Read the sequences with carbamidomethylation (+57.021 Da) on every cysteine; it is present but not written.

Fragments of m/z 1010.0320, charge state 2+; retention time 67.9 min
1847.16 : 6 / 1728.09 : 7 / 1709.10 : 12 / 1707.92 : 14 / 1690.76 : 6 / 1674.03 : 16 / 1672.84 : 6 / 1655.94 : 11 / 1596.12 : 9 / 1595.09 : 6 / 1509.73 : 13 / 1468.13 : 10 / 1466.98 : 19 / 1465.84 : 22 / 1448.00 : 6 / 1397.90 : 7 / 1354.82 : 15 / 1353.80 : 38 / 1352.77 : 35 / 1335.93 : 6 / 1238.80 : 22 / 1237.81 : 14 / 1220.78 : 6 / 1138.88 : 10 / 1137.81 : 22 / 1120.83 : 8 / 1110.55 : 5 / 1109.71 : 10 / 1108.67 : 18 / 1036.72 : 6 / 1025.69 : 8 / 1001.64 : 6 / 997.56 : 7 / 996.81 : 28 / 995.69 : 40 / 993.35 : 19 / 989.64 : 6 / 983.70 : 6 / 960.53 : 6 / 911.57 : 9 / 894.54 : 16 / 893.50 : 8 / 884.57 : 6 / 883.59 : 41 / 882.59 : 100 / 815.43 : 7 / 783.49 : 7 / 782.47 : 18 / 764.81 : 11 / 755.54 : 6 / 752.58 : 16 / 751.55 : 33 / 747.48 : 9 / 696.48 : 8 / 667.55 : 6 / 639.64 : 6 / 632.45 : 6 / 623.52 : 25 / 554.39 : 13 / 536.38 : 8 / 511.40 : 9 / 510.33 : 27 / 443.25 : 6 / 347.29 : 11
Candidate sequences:
1) TPINQLDELIMQLYATR (prob. 50%)
2) TPINQLDELLMQLYATR (prob. 50%)
Neutral mass: 2018.049 Da
Ions assigned under the best match: y3 347.29 | y4 510.33 | y4 M+1 511.40 | b5-H2O 536.38 | b5 554.39 | y5 623.52 | b6 667.55 | y6 751.55 | y6 M+1 752.58 | b7 782.47 | b7 M+1 783.49 | y7 882.59 | y7 M+1 883.59 | b8-H2O 893.50 | b8-NH3 894.54 | b8 911.57 | y8 995.69 | y8 M+1 996.81 | y9 1108.67 | y9 M+1 1109.71 | b10 1137.81 | b10 M+1 1138.88 | y10-NH3 1220.78 | y10 1237.81 | y11 1352.77 | y12 1465.84 | y12 M+1 1466.98 | b14-NH3 1655.94 | b14 1672.84 | y14 1707.92 | y14 M+1 1709.10

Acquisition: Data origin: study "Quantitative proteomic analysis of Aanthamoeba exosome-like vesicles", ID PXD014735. In terms of species, the sample is from Acanthamoeba castellanii. Digested with trypsin. The instrument in this experiment was LTQ Orbitrap; ions were fragmented by CID. Fragment tolerance: 0.5 m/z.